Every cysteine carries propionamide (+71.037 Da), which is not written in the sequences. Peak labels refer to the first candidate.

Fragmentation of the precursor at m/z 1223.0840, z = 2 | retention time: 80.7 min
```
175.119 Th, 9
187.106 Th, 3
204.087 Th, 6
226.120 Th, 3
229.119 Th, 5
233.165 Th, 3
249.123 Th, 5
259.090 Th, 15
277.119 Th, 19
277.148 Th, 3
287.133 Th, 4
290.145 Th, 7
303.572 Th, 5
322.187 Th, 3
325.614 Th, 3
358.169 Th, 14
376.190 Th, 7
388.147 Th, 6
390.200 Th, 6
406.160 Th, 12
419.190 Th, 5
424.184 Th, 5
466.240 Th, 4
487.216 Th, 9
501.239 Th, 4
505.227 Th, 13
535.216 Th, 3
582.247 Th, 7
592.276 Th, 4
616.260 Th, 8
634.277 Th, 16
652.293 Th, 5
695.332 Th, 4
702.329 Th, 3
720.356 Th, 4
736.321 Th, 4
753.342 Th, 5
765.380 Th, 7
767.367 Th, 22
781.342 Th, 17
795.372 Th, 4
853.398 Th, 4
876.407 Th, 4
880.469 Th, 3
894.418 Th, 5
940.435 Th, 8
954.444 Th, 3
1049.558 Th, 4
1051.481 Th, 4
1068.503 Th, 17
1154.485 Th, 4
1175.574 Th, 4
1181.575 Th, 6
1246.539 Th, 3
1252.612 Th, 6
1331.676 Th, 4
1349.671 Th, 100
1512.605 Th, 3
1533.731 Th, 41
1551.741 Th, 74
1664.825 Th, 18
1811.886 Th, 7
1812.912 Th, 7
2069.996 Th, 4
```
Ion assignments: y1 +R 175.119, y2 +D 290.145, y3 +E 419.190, y4 +Y 582.247, y5 +L 695.332, y7 +SA 853.398, y8 +S 940.435, y9 +Q 1068.503, y10 +I 1181.575, y11 +A 1252.612, y12 +P 1349.671, y13 +W[Oxidation] 1551.741, y14 +I 1664.825, y15 +F 1811.886, y17 +EE 2069.996, b2 +EF 277.119, b3 +V 376.190, b4 +E 505.227, b5 +E 634.277, b6 +F 781.342, b7 +I 894.418, y9-NH3 1051.481, y12-H2O 1331.676, y13-H2O 1533.731, y13-H2O²⁺ 767.367, b3-H2O 358.169, b4-H2O 487.216, b5-H2O 616.260, b7-H2O 876.407, a2 249.123, a6 753.342, int VE 229.119, int EE 259.090, int EEF-H2O 388.147, int EFI 390.200, int EEF 406.160, int EFIW[Oxidation] 592.276
Candidate: EFVEEFIW[Oxidation]PAIQSSALYEDR (prob. 90%)
PTMs: oxidation on W8
Molecular formula: C113H161N25O36
Calculated monoisotopic mass: 2444.1536 Da
Cleavages seen: 17 of 19
Measured neutral mass: 2444.153 Da

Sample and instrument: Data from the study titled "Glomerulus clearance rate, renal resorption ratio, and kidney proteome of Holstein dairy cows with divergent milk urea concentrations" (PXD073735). The sample was obtained from Bos taurus. Recorded for this sample: strain: German Holstein; material: kidney cortex and medulla; medium: total mixed ration, 15% crude protein. Proteins were cut into peptides with trypsin. Spectrometer: Q Exactive HF.